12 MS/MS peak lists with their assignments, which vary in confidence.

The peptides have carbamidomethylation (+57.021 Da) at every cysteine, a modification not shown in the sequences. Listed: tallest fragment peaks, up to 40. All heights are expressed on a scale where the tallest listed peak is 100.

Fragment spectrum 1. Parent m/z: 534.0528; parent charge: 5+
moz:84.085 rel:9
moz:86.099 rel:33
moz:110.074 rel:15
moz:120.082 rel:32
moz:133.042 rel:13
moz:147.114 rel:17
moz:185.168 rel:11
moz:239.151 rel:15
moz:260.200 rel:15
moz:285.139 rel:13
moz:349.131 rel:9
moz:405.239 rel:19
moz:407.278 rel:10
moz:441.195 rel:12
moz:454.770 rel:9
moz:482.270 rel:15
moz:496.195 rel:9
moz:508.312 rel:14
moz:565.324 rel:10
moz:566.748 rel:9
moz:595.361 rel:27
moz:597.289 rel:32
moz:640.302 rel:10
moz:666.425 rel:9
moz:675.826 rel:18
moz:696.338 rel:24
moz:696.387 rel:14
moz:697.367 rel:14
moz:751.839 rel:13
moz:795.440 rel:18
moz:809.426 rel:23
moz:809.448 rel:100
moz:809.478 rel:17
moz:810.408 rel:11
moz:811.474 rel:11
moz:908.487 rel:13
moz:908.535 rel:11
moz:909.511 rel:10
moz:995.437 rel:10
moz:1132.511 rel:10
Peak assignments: 809.448 [b(7)]; 86.099 [immonium L/I]; 120.082 [immonium F]; 595.361 [b(5)]; 405.239 [b(7)++]; 675.826 [y(11)++]; 147.114 [y(1)]; 110.074 [immonium H]; 260.200 [y(2)]; 508.312 [y(4)]; 133.042 [immonium C(cam)]; 285.139 [internal FH]; 185.168 [a(2)]; 908.535 [b(8)]; 640.302 [y(10)++]; 1132.511 [y(9)]; 454.770 [b(8)++]
Assignment: LVRPEVDVM[Oxidation]CTAFHDNEETFLK (confidence 90%)
Modified residues: oxidation on M9 | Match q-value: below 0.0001

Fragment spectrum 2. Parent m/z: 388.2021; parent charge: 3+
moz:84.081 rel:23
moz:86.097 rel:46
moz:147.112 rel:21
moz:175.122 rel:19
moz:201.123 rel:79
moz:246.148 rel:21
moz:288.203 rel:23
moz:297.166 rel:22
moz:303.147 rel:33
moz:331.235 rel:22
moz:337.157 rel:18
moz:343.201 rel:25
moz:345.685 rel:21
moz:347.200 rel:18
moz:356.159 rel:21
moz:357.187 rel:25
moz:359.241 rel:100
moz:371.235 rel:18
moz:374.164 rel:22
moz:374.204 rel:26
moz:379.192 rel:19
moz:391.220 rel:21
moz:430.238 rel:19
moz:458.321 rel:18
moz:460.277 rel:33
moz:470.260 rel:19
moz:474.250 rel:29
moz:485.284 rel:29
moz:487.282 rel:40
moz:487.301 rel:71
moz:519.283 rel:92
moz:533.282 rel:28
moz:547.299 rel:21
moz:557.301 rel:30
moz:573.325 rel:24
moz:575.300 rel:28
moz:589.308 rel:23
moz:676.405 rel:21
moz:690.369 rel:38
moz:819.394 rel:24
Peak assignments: 86.097 [immonium L/I]; 690.369 [y(6)]; 460.277 [y(4)]; 474.250 [y(9)++]; 84.081 [immonium K-NH3]; 589.308 [y(5)]; 331.235 [y(3)]; 374.164 [b(4)]; 147.112 [y(1)]; 356.159 [b(4)-H2O]; 345.685 [y(6)++]
Assignment: NTTGVTEEALK (confidence 99%)
Modified residues: none | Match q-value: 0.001

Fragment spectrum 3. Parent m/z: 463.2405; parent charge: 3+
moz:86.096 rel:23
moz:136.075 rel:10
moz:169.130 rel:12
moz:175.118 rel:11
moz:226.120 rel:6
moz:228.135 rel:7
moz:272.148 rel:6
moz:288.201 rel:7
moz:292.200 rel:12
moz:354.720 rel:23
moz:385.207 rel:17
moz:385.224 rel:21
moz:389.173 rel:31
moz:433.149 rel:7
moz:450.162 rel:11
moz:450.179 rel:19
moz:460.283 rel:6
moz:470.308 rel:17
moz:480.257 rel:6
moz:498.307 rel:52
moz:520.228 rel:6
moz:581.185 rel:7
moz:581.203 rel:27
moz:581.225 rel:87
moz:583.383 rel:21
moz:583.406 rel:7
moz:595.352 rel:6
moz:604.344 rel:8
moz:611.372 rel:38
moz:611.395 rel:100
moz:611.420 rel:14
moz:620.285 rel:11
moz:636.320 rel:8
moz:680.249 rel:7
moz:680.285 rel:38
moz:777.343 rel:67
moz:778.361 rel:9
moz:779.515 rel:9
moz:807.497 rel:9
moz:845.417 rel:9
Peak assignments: 611.395 [b(5)]; 581.225 [y(4)]; 777.343 [y(6)]; 498.307 [b(4)]; 680.285 [y(5)]; 389.173 [y(6)++]; 86.096 [immonium L/I]; 354.720 [b(6)++]; 385.224 [b(3)]; 450.179 [y(3)]; 470.308 [a(4)]; 175.118 [y(1)]; 779.515 [a(7)]; 807.497 [b(7)]; 433.149 [y(3)-NH3]
Assignment: IRDLLPVMCDR (confidence 99%)
Modified residues: only the fixed ones | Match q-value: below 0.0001

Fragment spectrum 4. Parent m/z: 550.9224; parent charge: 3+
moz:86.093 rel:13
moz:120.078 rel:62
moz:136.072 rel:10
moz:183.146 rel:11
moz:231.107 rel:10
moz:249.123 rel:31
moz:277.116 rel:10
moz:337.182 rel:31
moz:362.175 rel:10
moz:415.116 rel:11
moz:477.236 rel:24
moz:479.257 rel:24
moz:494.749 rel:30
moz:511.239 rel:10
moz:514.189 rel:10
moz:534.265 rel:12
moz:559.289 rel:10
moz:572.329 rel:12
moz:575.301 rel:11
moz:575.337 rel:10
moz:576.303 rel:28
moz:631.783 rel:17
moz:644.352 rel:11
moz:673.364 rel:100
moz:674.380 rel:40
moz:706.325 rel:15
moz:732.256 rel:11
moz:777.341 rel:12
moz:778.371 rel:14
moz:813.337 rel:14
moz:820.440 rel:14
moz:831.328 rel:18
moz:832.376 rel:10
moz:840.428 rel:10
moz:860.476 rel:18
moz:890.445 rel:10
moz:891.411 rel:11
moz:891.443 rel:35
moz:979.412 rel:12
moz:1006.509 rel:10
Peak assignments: 673.364 [y(6)]; 120.078 [immonium F]; 337.182 [y(6)++]; 249.123 [internal EF-CO]; 494.749 [y(9)-H2O++]; 576.303 [y(5)]; 477.236 [y(4)]; 831.328 [b(8)]; 820.440 [y(7)]; 813.337 [b(8)-H2O]; 86.093 [immonium L/I]; 559.289 [y(5)-NH3]; 1006.509 [y(9)]; 277.116 [internal EF]
Assignment: VDDDSLGEFPVTNSR (confidence 90%)
Modified residues: none | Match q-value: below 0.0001

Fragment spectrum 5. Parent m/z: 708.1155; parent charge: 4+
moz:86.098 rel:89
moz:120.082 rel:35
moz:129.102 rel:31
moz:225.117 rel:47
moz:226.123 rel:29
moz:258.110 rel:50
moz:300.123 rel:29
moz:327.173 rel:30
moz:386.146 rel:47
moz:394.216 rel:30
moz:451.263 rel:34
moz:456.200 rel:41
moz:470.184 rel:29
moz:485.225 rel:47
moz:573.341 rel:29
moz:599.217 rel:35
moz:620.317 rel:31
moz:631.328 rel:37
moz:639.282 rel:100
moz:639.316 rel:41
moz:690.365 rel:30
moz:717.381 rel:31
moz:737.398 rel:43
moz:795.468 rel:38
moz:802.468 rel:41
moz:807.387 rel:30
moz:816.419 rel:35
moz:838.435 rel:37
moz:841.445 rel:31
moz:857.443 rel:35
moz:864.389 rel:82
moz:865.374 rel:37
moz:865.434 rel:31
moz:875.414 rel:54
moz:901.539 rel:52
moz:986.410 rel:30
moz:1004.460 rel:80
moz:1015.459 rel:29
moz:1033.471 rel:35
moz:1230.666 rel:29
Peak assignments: 639.282 [b(7)]; 86.098 [immonium L/I]; 864.389 [b(9)]; 901.539 [y(8)]; 386.146 [internal PAGC]; 485.225 [b(5)]; 802.468 [y(7)]; 451.263 [y(8)++]; 129.102 [y(1)-H2O]; 1015.459 [b(11)-NH3]
Assignment: VPAGCPGPQPAPTQELSLQVLDLQSVK (confidence 60%); alternatively another sequence or form (confidence 40%)

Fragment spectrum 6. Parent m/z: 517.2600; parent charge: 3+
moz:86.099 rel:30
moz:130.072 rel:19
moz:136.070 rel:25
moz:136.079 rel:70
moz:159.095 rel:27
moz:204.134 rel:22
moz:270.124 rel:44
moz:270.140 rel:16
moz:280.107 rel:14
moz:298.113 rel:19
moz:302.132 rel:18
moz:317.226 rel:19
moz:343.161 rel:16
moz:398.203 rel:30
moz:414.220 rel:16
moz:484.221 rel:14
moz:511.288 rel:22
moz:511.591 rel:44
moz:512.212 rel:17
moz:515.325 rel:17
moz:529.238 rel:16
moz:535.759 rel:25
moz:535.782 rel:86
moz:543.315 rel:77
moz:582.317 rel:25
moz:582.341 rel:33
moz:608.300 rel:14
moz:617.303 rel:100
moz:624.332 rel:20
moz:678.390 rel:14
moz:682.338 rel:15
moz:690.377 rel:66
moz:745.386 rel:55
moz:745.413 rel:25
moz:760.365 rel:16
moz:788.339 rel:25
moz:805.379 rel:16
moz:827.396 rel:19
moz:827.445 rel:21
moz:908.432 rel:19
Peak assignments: 745.386 [y(7)]; 511.591 [prec-NH3+++]; 582.341 [y(6)]; 86.099 [immonium L/I]; 512.212 [b(4)-NH3]; 805.379 [b(6)]; 529.238 [b(4)]
Assignment: WDNLIYYALGGHK (confidence 90%)
Modified residues: none | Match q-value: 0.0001

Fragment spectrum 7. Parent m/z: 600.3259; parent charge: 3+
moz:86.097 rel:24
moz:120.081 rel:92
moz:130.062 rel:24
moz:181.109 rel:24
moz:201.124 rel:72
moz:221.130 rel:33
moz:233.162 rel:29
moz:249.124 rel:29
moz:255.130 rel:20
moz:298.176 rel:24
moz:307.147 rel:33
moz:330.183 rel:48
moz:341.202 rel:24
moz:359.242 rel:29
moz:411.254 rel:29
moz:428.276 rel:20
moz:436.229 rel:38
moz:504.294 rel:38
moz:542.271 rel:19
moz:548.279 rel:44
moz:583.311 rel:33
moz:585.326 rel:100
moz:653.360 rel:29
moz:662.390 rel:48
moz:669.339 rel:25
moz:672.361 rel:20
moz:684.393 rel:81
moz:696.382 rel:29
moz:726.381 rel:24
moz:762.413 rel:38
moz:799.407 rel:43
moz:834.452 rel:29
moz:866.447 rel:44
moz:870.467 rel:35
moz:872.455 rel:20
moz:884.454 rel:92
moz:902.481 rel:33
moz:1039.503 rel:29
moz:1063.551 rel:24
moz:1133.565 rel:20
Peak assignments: 120.081 [immonium F]; 201.124 [a(2)]; 548.279 [y(5)]; 762.413 [y(7)]; 307.147 [y(2)]; 86.097 [immonium L/I]; 298.176 [a(3)]; 1063.551 [y(10)]
Assignment: DLPTVLPPGFTIGAICK (confidence 90%)
Modified residues: only the fixed ones | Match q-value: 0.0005

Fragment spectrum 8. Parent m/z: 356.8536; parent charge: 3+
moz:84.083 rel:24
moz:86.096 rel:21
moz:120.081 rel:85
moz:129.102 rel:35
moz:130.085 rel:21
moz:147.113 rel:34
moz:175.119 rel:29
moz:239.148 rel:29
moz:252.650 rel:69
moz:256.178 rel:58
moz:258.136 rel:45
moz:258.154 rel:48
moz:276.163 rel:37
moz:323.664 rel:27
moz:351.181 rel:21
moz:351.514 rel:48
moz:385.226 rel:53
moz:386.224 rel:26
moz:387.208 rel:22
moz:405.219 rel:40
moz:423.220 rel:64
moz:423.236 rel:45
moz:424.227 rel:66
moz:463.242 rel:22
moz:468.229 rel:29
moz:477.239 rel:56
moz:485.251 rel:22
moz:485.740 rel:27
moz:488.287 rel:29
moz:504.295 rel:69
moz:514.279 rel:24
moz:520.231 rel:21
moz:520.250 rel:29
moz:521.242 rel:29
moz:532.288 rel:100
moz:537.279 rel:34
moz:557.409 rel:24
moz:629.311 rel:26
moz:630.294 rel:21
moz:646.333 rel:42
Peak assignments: 532.288 [b(4)]; 120.081 [b(2)-NH3++]; 504.295 [a(4)]; 423.220 [y(3)]; 256.178 [b(2)]; 385.226 [b(3)]; 258.136 [b(4)-NH3++]; 646.333 [b(5)]; 405.219 [y(3)-H2O]; 129.102 [y(1)-H2O]; 147.113 [y(1)]; 239.148 [b(2)-NH3]; 323.664 [b(5)++]; 629.311 [b(5)-NH3]; 514.279 [b(4)-H2O]; 485.251 [y(7)++]; 520.231 [y(4)-NH3]; 351.181 [prec-NH3+++]; 130.085 [y(1)-NH3]
Assignment: VREFNFEK (confidence 99%)
Modified residues: none | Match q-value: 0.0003

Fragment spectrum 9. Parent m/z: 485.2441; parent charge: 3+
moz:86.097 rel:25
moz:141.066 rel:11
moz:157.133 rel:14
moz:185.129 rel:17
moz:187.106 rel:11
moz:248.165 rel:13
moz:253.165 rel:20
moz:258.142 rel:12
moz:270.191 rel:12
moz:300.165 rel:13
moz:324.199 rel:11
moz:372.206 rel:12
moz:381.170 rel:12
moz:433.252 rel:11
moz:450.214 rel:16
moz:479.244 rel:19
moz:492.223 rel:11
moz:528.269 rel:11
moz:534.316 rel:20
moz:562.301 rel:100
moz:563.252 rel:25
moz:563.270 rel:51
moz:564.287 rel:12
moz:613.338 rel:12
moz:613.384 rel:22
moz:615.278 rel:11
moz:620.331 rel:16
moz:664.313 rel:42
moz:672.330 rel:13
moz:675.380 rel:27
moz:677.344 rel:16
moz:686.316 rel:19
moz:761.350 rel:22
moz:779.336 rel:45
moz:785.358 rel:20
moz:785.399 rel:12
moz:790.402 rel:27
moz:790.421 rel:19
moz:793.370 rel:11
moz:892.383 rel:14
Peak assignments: 562.301 [b(4)]; 563.270 [y(5)]; 779.336 [y(7)]; 664.313 [y(6)]; 675.380 [b(5)]; 790.402 [b(6)]; 86.097 [immonium L/I]; 253.165 [b(2)-NH3]; 479.244 [prec-H2O+++]; 248.165 [y(2)]; 270.191 [b(2)]; 381.170 [y(7)-H2O++]; 433.252 [b(3)]
Assignment: LRYEIDTGEETK (confidence 99%)
Modified residues: none | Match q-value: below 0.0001

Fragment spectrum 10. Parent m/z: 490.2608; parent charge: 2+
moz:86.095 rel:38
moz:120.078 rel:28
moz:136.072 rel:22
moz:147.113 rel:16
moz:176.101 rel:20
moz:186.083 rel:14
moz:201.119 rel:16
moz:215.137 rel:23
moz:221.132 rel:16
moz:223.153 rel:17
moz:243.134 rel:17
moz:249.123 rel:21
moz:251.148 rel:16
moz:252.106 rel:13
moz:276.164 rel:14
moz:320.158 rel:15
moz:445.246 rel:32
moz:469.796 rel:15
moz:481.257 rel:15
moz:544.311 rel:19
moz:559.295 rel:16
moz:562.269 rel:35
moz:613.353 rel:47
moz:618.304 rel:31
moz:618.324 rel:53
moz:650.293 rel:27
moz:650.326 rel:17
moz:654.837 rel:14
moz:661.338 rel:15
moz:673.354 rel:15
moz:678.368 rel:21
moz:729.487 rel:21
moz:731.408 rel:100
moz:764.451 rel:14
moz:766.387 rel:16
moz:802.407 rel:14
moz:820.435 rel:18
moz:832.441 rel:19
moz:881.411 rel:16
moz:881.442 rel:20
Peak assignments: 731.408 [y(6)]; 618.324 [y(5)]; 86.095 [immonium L/I]; 120.078 [immonium F]; 249.123 [b(2)]; 832.441 [y(7)]; 221.132 [a(2)]; 481.257 [prec-H2O++]; 276.164 [y(2)]
Assignment: FTIENVTR (confidence 95%)
Modified residues: none | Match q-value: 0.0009

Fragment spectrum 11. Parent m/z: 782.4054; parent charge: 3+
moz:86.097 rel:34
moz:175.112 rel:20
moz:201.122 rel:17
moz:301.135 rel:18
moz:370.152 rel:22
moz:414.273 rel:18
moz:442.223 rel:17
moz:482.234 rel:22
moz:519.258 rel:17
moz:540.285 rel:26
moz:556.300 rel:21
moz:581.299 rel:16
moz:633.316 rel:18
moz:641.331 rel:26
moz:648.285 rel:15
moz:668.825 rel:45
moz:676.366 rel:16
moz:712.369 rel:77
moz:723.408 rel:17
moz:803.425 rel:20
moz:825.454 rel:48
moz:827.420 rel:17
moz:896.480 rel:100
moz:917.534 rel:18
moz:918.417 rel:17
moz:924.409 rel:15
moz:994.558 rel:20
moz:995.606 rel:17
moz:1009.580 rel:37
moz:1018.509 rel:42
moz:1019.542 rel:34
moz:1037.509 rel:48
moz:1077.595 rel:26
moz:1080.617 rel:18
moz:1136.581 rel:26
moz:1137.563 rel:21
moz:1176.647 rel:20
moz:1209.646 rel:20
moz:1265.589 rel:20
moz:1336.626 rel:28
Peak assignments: 896.480 [y(8)]; 712.369 [y(6)]; 1037.509 [b(10)]; 825.454 [y(7)]; 668.825 [b(13)++]; 1009.580 [y(9)]; 86.097 [immonium L/I]; 1019.542 [b(20)-H2O++]; 1336.626 [b(13)]; 540.285 [y(4)]; 1136.581 [b(11)]; 641.331 [y(5)]; 1209.646 [y(11)]; 1265.589 [b(12)]; 1080.617 [y(10)]; 633.316 [b(12)++]; 201.122 [b(2)]; 519.258 [b(10)++]
Assignment: LSFAHPPSAEVEAIALATLHDR (confidence 90%)
Modified residues: none | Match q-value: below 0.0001

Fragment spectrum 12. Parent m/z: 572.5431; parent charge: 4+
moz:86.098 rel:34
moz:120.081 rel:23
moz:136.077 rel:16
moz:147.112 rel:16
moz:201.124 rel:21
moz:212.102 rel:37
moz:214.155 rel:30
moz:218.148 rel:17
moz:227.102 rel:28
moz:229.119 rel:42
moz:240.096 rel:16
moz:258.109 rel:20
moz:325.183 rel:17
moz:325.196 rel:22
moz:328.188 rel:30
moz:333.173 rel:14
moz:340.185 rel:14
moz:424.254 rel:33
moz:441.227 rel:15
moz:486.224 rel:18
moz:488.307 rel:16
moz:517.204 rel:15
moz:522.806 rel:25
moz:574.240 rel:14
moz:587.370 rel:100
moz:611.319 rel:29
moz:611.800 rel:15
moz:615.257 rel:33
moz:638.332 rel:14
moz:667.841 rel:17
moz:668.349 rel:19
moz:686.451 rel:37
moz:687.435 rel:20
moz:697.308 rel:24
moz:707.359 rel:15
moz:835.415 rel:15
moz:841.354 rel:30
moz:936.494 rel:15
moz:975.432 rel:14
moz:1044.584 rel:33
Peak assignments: 587.370 [y(5)]; 229.119 [b(2)]; 686.451 [y(6)]; 212.102 [internal PN]; 86.098 [immonium L/I]; 615.257 [b(5)]; 328.188 [internal VVE]; 841.354 [b(7)]; 227.102 [internal EP]; 522.806 [y(9)++]; 120.081 [immonium F]; 201.124 [a(2)]; 258.109 [internal EQ]; 486.224 [b(4)]; 240.096 [internal EQ-H2O]; 147.112 [y(1)]; 488.307 [y(4)]; 340.185 [internal PEL]
Assignment: VEEQEPELTSTPNFVVEVIK (confidence 90%)
Modified residues: none | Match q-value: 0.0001

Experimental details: Species of origin: Homo sapiens. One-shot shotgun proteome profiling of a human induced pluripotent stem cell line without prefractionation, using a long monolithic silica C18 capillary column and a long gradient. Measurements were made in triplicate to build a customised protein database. The protein sample was treated with trypsin for digestion. Instrument = TripleTOF 5600.